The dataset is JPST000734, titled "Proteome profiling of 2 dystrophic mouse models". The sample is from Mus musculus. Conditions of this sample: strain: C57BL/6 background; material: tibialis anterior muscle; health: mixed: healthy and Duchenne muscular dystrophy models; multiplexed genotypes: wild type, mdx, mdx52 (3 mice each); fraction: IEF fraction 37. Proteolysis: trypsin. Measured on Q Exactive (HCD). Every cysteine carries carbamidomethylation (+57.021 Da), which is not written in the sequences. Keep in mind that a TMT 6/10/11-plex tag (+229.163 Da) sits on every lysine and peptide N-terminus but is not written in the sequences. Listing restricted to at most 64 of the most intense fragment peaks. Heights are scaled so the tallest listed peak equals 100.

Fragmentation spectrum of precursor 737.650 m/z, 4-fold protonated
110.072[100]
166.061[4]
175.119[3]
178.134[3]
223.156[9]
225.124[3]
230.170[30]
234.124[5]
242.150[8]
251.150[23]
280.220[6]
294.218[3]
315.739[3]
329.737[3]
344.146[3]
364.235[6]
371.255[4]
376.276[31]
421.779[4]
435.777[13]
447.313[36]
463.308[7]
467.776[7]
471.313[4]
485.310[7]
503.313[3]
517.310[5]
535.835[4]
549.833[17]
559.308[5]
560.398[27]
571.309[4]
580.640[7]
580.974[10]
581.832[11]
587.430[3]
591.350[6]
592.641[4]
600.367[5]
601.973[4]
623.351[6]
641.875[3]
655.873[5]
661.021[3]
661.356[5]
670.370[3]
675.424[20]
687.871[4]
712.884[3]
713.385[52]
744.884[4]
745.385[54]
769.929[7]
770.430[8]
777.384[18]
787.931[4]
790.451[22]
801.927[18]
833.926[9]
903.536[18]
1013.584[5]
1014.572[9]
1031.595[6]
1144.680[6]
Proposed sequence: KAM(+15.99)EVEM(+15.99)EDLHLQIDDIAK 99%
Modified residues: oxidation on M3 and oxidation on M7; Monoisotopic mass: 2946.5651 Da; Protein: Unconventional myosin-XVIIIa (Myo18a, Q9JMH9); Residues: 1703-1721; Stretches of unproven order: M3-E4, M7-D9
Fragment assignments:
110.072[100] <imm(H)>
166.061[4] <none>
175.119[3] <none>
178.134[3] <none>
223.156[9] <LH-CO internal>
225.124[3] <none>
230.170[30] <whole tag>
234.124[5] <none>
242.150[8] <LQ internal>
251.150[23] <LH internal>
280.220[6] <none>
294.218[3] <b1^2>
315.739[3] <none>
329.737[3] <b2^2>
344.146[3] <IDD internal>
364.235[6] <LHL internal>
371.255[4] <none>
376.276[31] <y1>
421.779[4] <none>
435.777[13] <none>
447.313[36] <y2>
463.308[7] <none>
467.776[7] <b4^2>
471.313[4] <none>
485.310[7] <none>
503.313[3] <none>
517.310[5] <b5^2>
535.835[4] <none>
549.833[17] <none>
559.308[5] <none>
560.398[27] <y3>
571.309[4] <none>
580.640[7] <none>
580.974[10] <none>
581.832[11] <b6^2>
587.430[3] <b1>
591.350[6] <none>
592.641[4] <none>
600.367[5] <none>
601.973[4] <b11^3>
623.351[6] <none>
641.875[3] <none>
655.873[5] <none>
661.021[3] <none>
661.356[5] <none>
670.370[3] <none>
675.424[20] <y4>
687.871[4] <none>
712.884[3] <none>
713.385[52] <none>
744.884[4] <none>
745.385[54] <none>
769.929[7] <none>
770.430[8] <none>
777.384[18] <b9^2>
787.931[4] <none>
790.451[22] <y5>
801.927[18] <none>
833.926[9] <b10^2>
903.536[18] <y6>
1013.584[5] <y7-H2O>
1014.572[9] <y7-NH3>
1031.595[6] <y7>
1144.680[6] <y8>